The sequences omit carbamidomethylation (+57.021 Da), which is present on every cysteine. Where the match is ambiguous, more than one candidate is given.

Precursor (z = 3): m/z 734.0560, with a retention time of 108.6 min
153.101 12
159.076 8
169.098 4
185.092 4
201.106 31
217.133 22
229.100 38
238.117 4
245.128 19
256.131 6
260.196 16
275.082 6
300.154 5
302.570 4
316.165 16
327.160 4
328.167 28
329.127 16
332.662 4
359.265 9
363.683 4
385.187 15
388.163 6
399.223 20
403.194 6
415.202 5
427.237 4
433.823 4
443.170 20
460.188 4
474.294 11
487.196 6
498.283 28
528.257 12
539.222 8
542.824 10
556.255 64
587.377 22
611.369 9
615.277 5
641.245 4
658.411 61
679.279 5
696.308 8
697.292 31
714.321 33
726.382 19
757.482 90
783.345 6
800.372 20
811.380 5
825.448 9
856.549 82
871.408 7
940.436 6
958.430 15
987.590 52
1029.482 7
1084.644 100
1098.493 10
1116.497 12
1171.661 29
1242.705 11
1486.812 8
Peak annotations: 159.076: b2, 169.098: int PA, 185.092: int SP, 201.106: int PM-CO, 217.133: int PF-CO, 229.100: int PM, 238.117: b3-H2O, 245.128: int PF, 256.131: b3, 260.196: y2, 275.082: int CN, 300.154: int ALD, 316.165: int PFA, 327.160: b4, 328.167: int PMV, 329.127: int PAC, 359.265: y3, 388.163: int CNL, 399.223: int VALD, 403.194: int PFAS, 415.202: int SPMV, 427.237: int PMVV, 443.170: int PACN, 474.294: y4, 487.196: b5, 542.824: y10(2+), 556.255: int PACNL, 587.377: y5, 658.411: y6, 696.308: b7-H2O, 697.292: b7-NH3, 714.321: b7, 757.482: y7, 811.380: b8, 856.549: y8, 940.436: b9-H2O, 958.430: b9, 987.590: y9, 1029.482: b10, 1084.644: y10, 1098.493: b11-H2O, 1116.497: b11, 1171.661: y11, 1242.705: y12, 1486.812: y14
Peptide: ASPACNLPFASPMVVALDVLK
Confidence: 99%
Modifications: only the fixed ones; Chemical formula: C99H162N24O28S2; Cleavages seen: 17 of 20; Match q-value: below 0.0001; From protein: Uncharacterized protein (SMACR_08204, A0A8S8ZES2); Observed mass: 2199.146 Da; Termini: one end was not made by the enzyme; Order not shown by the fragments: A1-S2, N6-L7, L20-K21

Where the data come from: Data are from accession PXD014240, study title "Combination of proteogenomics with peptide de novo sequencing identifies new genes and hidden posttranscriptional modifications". The sample was taken from Sordaria macrospora. Recorded for this sample: strain: R19027 (wild type); genotype: wild type; genome: PRJNA391581; material: mycelium; time: 7 days; medium: BMM liquid medium; method: trypsin digestion, pH 8. Cleaved with trypsin.